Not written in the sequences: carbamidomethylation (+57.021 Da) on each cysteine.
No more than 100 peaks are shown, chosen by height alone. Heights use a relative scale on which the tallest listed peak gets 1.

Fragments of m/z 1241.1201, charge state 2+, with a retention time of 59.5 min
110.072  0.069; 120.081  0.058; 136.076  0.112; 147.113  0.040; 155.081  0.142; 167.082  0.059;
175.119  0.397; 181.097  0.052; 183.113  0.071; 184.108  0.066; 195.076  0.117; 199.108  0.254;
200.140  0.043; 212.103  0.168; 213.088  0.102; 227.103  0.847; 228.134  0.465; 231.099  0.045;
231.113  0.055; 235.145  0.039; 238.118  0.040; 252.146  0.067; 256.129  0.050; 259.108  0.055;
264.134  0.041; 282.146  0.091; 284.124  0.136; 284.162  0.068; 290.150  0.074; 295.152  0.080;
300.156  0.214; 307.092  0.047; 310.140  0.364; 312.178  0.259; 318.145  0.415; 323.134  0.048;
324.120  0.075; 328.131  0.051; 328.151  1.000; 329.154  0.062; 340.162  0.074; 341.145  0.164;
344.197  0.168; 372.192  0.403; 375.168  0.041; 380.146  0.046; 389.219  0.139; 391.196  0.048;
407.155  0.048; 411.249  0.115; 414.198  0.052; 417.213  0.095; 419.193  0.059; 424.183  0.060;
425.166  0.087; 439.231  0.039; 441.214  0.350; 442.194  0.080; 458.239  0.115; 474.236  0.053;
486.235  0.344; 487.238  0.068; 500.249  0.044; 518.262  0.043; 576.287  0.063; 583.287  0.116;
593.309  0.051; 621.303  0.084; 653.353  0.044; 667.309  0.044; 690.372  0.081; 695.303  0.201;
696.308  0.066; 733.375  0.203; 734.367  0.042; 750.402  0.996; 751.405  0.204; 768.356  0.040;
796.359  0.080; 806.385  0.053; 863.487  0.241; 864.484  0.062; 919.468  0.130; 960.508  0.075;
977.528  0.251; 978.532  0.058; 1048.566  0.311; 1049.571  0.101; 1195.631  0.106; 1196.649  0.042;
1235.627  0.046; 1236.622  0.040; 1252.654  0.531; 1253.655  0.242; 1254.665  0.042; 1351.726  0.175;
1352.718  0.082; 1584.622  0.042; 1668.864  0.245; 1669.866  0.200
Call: [Gln->pyro-Glu]-QFINPETPGYVGFANLPNQVHR (99%)
Modified residues: cyclisation to pyroglutamate on the N-terminus | Molecular formula: C114H165N31O32 | Calculated monoisotopic mass: 2480.2237 Da | Precursor mass error: +0.8 ppm | Share of listed intensity explained: 82% | Bond coverage: 16 of 21 | Source protein: Septin-2 (SEPTIN2, Q15019)
Peak identities: PET internal (328.151); y_6 (750.402); PE internal (227.103); y_11 (1252.654); IN internal (228.134); PGY internal (318.145); b_3 (372.192); y_1 (175.119); PET-H2O internal (310.140); b_4 (486.235); y_9 (1048.566); y_2 (312.178); TP internal (199.108); y_8 (977.528); y_15 (1668.864); y_11 13C (1253.655); y_7 (863.487); y_6 13C (751.405); y_6-NH3 (733.375); b_6-NH3 (695.303); y_15 13C (1669.866); y_12 (1351.726); NP internal (212.103); a_3 (344.197); NPE internal (341.145); PG internal (155.081); b_5 (583.287); y_3 (411.249); a_4 (458.239); immonium Y (136.076); y_10 (1195.631); ET-H2O internal (213.088); y_9 13C (1049.571); PGYV internal (417.213); PGYVGF internal (621.303); y_12 13C (1352.718); b_7-NH3 (796.359); y_2-NH3 (295.152); NPET internal (442.194); y_8-NH3 (960.508); PNQ internal (340.162); immonium H (110.072); b_4 13C (487.238); b_6-NH3 13C (696.308); NP-CO internal (184.108); PNQVH internal (576.287); PET internal 13C (329.154); y_7 13C (864.484); TPGY internal (419.193); y_8 13C (978.532); immonium F (120.081); a_2 (231.113); b_2 (259.108); PGYVG internal (474.236); TP-H2O internal (181.097); TPG internal (256.129); NPE-H2O internal (323.134); y_11-NH3 (1235.627); ET internal (231.099); y_5 (653.353); IN-CO internal (200.140); y_11 13C2 (1254.665); TPG-H2O internal (238.118); y_11-NH3 13C (1236.622); NLPN internal (439.231)

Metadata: Organism: Homo sapiens. Sample conditions: clinical group: histologically normal; time: adult; material: monocytes; extract: basic reversed-phase peptide fractionation; method: basic reversed-phase fractionation, LTQ Orbitrap Velos; fraction: 01. MS/MS fragmentation: HCD.